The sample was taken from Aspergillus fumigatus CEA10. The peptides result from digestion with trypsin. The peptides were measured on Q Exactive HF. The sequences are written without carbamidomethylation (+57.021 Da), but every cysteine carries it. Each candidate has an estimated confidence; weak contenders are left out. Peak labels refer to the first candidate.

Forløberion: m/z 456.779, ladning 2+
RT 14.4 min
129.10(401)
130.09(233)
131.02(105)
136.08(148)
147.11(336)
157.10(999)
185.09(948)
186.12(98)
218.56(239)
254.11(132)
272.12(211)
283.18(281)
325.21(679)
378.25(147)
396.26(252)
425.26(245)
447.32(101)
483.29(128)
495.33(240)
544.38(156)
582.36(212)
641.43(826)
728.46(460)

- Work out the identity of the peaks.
  147.11 (y1), 544.38 (y5), 641.43 (y6), 728.46 (y7), 185.09 (b2), 272.12 (b3), 129.10 (y1-H2O), 130.09 (y1-NH3), 254.11 (b3-H2O), 157.10 (a2), 186.12 (internal GK), 283.18 (internal PGK), 396.26 (internal PGKL), 495.33 (internal PGKLV)

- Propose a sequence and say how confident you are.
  {"SPSPGKLVK": "near certain"}

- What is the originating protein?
  Acetyl-CoA carboxylase (CUT6, A0A9P8NP38), residues 698 to 706.